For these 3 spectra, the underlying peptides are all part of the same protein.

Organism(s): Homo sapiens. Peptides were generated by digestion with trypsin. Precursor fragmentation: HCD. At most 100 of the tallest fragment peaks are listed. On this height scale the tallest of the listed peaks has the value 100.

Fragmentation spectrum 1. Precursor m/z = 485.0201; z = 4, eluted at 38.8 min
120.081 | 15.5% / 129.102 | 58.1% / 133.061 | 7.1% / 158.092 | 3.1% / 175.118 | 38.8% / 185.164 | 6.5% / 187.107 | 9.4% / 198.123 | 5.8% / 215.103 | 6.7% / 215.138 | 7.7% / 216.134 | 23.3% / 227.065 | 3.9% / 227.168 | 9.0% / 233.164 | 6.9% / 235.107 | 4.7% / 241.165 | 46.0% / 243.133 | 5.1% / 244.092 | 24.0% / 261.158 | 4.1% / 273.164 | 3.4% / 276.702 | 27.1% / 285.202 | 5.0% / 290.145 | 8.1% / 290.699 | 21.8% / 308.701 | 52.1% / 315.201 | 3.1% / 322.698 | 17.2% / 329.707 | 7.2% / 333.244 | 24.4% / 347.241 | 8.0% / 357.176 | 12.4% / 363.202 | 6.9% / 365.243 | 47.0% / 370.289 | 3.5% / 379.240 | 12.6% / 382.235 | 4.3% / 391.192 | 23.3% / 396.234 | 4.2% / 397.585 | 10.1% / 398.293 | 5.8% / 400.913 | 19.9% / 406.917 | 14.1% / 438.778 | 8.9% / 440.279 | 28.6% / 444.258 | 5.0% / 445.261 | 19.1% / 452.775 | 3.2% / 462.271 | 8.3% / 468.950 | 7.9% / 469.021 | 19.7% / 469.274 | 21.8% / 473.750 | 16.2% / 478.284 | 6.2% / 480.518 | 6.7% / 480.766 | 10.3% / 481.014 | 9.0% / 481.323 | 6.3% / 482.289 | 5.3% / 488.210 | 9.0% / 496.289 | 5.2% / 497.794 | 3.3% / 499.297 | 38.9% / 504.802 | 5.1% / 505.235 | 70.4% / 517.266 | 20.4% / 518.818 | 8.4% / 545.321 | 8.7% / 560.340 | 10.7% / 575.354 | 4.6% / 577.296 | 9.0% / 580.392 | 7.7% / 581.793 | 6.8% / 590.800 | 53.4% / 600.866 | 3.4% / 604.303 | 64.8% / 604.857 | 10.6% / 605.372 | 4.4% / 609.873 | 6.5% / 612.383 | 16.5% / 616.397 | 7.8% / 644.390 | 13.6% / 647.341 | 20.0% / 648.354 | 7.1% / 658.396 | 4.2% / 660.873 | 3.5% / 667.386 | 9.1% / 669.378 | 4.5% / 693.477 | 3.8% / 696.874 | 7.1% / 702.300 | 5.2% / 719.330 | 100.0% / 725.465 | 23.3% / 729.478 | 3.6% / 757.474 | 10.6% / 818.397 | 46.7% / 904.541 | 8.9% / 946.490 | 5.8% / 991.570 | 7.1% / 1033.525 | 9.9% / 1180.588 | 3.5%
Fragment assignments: 175.12 = y1+ +R, 290.15 = y2+ +D, 391.19 = y3+ +T, 505.24 = y4+ +N, 604.30 = y5+ +V, 719.33 = y6+ +D, 818.40 = y7+ +V, 946.49 = y8+ +K, 473.75 = y8++, 1033.53 = y9+ +S, 517.27 = y9++, 1180.59 = y10+ +F, 590.80 = y10++, 647.34 = y11++ +I, 696.87 = y12++ +V, 285.20 = b2+ +RK, 545.32 = b4+ +LM(ox), 273.16 = b4++, 644.39 = b5+ +V, 322.70 = b5++, 757.47 = b6+ +I, 379.24 = b6++, 904.54 = b7+ +F, 452.78 = b7++, 991.57 = b8+ +S, 496.29 = b8++, 560.34 = b9++ +K, 609.87 = b10++ +V, 406.92 = b10+++, 667.39 = b11++ +D, 445.26 = b11+++, 478.28 = b12+++ +V, 158.09 = y1-NH3+, 488.21 = y4-NH3+, 702.30 = y6-NH3+, 581.79 = y10-H2O++, 481.32 = b4-CH4SO+, 580.39 = b5-CH4SO+, 693.48 = b6-CH4SO+, 444.26 = b7-NH3++, 600.87 = b10-H2O++, 370.29 = a3+, 616.40 = a5+, 729.48 = a6+, 469.02 = prec-CH4SO++++, 480.52 = prec-H2O++++, 480.77 = prec-NH3++++, 187.11 = int. VD-CO, 198.12 = int. SK-H2O, 215.10 = int. VD, 216.13 = int. SK, 233.16 = int. IF-CO, 235.11 = int. FS, 261.16 = int. IF, 315.20 = int. SKV, 363.20 = int. FSK, 462.27 = int. FSKV, 120.08 = immonium F, 469.27 = prec-CH4SO++++ iso1, 481.01 = prec-NH3++++ iso1
Matches:
1. RKLM(ox)VIFSKVDVNTDR: 99%

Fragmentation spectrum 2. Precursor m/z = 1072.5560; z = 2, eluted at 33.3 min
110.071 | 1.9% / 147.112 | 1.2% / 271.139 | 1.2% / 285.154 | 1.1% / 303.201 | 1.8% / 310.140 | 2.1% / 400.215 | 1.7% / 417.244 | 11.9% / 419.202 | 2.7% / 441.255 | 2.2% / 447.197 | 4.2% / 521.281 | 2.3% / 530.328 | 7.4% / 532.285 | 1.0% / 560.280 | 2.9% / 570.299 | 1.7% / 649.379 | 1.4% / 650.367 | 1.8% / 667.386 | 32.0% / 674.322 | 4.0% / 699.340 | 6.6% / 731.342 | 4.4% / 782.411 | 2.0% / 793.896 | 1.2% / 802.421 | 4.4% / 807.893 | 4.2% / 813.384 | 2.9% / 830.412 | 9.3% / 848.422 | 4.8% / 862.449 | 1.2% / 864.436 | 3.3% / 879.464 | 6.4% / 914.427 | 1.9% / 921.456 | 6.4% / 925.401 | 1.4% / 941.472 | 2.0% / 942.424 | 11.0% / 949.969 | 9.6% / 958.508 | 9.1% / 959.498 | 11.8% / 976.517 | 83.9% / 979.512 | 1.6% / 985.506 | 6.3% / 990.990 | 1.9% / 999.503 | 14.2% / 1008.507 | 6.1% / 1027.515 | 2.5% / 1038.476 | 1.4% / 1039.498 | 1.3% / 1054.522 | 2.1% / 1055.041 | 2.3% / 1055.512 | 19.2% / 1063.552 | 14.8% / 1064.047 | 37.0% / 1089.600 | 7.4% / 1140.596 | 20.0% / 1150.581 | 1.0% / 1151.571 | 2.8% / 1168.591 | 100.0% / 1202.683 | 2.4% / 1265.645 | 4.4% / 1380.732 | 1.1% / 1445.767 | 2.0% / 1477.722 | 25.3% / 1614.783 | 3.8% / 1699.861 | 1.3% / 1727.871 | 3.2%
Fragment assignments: 147.11 = y1+ +K, 303.20 = y3+ +GV, 417.24 = y4+ +N, 530.33 = y5+ +L, 667.39 = y6+ +H, 782.41 = y7+ +D, 879.46 = y8+ +P, 976.52 = y9+ +P, 1089.60 = y10+ +L, 1202.68 = y11+ +I, 1445.77 = y13+ +NE, 285.15 = b3+ +VAN, 441.26 = b4+ +R, 570.30 = b5+ +E, 699.34 = b6+ +E, 813.38 = b7+ +N, 942.42 = b8+ +E, 1055.51 = b9+ +I, 1168.59 = b10+ +L, 1265.65 = b11+ +P, 1477.72 = b13+ +PD, 1614.78 = b14+ +H, 807.89 = b14++, 1727.87 = b15+ +L, 864.44 = b15++, 921.46 = b16++ +N, 949.97 = b17++ +G, 999.50 = b18++ +V, 400.22 = y4-NH3+, 958.51 = y9-H2O+, 959.50 = y9-NH3+, 925.40 = b8-NH3+, 1038.48 = b9-NH3+, 1150.58 = b10-H2O+, 1151.57 = b10-NH3+, 990.99 = b18-NH3++, 914.43 = a8+, 1027.52 = a9+, 1140.60 = a10+, 1699.86 = a15+, 1063.55 = prec-H2O++, 1064.05 = prec-NH3++, 271.14 = int. NGV, 310.14 = int. PPD, 447.20 = int. PPDH, 560.28 = int. PPDHL, 674.32 = int. PPDHLN, 110.07 = immonium H
Matches:
1. VANREENEILPPDHLNGVK: 99%

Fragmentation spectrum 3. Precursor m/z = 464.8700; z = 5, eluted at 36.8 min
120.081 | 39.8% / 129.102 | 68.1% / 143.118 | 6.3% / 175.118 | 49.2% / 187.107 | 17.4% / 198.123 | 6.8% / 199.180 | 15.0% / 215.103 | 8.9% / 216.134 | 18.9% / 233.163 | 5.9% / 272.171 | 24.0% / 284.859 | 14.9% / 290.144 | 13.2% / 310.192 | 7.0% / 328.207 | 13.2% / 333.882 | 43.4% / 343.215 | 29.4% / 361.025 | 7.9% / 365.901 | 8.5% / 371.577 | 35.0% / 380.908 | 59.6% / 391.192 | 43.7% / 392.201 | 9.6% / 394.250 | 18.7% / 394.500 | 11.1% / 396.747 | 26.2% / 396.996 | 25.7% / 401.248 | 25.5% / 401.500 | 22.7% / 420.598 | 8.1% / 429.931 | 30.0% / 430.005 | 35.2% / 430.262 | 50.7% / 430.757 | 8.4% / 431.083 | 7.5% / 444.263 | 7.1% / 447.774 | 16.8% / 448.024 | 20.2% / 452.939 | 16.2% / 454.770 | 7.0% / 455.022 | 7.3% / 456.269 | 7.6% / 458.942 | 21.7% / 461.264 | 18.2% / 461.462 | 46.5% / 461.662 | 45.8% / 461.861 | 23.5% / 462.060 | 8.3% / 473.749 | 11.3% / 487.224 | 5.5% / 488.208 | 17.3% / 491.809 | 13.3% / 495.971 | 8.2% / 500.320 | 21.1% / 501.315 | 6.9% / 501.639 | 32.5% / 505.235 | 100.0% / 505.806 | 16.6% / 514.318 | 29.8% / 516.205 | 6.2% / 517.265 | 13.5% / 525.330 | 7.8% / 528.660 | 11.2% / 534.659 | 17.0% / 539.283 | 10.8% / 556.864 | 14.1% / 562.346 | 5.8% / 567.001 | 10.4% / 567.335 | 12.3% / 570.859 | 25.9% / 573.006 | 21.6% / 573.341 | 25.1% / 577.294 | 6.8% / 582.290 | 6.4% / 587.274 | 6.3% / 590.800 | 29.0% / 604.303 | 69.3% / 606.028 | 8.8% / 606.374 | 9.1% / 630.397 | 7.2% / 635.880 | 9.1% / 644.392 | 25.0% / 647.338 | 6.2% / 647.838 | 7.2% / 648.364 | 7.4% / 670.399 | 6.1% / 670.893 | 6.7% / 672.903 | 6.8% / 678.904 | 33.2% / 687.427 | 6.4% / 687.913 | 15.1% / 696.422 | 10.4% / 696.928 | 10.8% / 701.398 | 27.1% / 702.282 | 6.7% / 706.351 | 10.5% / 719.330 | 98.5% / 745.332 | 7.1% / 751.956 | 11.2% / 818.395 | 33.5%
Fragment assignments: 175.12 = y1+ +R, 290.14 = y2+ +D, 391.19 = y3+ +T, 505.24 = y4+ +N, 604.30 = y5+ +V, 719.33 = y6+ +D, 818.40 = y7+ +V, 473.75 = y8++ +K, 517.27 = y9++ +S, 590.80 = y10++ +F, 647.34 = y11++ +I, 310.19 = b7+++, 514.32 = b8++ +V, 343.22 = b8+++, 570.86 = b9++ +I, 380.91 = b9+++, 644.39 = b10++ +F, 429.93 = b10+++, 687.91 = b11++ +S, 458.94 = b11+++, 751.96 = b12++ +K, 501.64 = b12+++, 534.66 = b13+++ +V, 573.01 = b14+++ +D, 606.03 = b15+++ +V, 487.22 = y4-H2O+, 488.21 = y4-NH3+, 587.27 = y5-NH3+, 582.29 = y10-NH3++, 456.27 = b7-NH3++, 505.81 = b8-NH3++, 562.35 = b9-NH3++, 635.88 = b10-NH3++, 678.90 = b11-H2O++, 461.26 = prec-H2O^5, 461.46 = prec-NH3^5, 187.11 = int. VD-CO, 198.12 = int. SK-H2O, 215.10 = int. VD, 216.13 = int. SK, 120.08 = immonium F, 461.66 = prec-NH3^5 iso1, 461.86 = prec-NH3^5 iso2, 462.06 = prec-NH3^5 iso3, 573.34 = b14+++ iso1, 647.84 = y11++ iso1
Matches:
1. RSRRKLMVIFSKVDVNTDR: 90%

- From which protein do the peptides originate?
  45 kDa calcium-binding protein (SDF4, Q9BRK5).

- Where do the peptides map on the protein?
  VANREENEILPPDHLNGVK (48-66), RSRRKLMVIFSKVDVNTDR (98-116), RKLMVIFSKVDVNTDR (101-116).

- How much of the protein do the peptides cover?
  10%, that is 38 of 362 residues.